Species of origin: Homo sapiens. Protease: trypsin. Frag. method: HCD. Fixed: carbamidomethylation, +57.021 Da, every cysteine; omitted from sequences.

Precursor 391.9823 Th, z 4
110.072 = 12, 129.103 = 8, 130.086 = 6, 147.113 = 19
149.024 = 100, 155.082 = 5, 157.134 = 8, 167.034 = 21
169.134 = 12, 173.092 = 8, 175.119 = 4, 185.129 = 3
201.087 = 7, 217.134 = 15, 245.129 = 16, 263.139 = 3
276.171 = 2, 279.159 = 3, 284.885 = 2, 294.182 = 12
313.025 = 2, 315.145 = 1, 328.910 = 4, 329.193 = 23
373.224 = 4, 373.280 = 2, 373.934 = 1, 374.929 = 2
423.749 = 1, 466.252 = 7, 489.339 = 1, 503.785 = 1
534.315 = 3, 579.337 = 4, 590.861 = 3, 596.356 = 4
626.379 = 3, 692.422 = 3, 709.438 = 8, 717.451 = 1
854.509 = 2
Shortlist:
1) AEIAINVHLDTLKK, confident, 99%
Molecular formula: C70H121N19O21
Theoretical neutral mass: 1563.8984 Da
Precursor mass error: +1.1 ppm
Explained intensity: 21%
Backbone bonds with an ion: 8 of 13
Observed mass: 1563.900 Da
Order taken from the database: A1-E2, N6-V7, L9-D10, T11-K13
Fragment ions: 110.072 [imm H]; 129.103 [y1-H2O]; 130.086 [y1-NH3]; 147.113 [y1]; 173.092 [a2]; 201.087 [b2]; 489.339 [y4]; 534.315 [y9²⁺]; 590.861 [y10²⁺]; 626.379 [y11²⁺]; 717.451 [y6]; 854.509 [y7]